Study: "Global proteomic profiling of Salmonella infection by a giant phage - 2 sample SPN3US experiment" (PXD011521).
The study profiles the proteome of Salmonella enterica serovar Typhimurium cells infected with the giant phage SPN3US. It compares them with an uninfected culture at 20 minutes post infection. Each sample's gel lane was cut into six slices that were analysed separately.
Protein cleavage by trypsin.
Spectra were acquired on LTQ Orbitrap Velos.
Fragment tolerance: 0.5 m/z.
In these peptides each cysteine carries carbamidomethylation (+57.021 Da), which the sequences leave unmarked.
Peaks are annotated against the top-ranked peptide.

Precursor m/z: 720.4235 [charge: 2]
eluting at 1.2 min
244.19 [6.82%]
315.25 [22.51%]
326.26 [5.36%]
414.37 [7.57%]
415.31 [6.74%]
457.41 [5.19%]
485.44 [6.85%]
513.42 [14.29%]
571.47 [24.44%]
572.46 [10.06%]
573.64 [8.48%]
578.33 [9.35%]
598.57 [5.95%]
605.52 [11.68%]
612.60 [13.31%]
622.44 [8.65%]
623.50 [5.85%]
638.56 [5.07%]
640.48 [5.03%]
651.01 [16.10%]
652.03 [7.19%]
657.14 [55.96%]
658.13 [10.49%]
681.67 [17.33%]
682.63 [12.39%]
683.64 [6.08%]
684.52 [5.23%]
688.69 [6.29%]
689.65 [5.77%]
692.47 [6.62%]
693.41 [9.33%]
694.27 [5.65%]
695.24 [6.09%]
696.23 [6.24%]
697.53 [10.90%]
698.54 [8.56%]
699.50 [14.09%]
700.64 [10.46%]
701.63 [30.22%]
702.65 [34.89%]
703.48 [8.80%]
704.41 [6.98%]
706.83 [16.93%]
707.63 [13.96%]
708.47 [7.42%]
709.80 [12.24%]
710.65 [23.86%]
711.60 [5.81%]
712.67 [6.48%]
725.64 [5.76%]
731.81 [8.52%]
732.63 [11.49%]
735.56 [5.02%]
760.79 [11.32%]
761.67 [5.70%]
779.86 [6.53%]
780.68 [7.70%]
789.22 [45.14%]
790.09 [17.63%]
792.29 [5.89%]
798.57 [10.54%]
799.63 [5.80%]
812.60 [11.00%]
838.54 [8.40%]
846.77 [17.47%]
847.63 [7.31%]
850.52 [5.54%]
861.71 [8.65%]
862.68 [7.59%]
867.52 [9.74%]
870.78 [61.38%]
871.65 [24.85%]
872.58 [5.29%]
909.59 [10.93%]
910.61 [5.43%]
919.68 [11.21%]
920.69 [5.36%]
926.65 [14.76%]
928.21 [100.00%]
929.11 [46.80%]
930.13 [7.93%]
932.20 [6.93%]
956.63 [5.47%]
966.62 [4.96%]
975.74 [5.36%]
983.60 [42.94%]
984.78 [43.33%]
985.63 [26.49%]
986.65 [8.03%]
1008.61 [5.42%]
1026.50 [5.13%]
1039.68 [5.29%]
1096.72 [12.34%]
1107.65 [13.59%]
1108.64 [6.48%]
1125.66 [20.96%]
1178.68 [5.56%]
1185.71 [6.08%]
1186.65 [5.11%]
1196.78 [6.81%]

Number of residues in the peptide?
Length: 14 residues.

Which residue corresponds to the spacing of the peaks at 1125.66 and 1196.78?
A difference of 71.12 is observed; it matches alanine (A), residue mass 71.04.

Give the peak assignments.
[(244.19, "y2"), (315.25, "y3"), (414.37, "y4"), (513.42, "y5"), (725.64, "y7"), (812.60, "y8"), (926.65, "y9"), (983.60, "y10"), (1096.72, "y11"), (605.52, "y12++"), (457.41, "b4"), (1125.66, "b11"), (1196.78, "b12"), (966.62, "y10-NH3"), (326.26, "b3-H2O"), (1008.61, "b10-H2O"), (1107.65, "b11-H2O"), (1178.68, "b12-H2O"), (909.59, "y9-NH3 or b9-H2O")]

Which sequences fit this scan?
* ETLLGNSLVVVAPK (firm)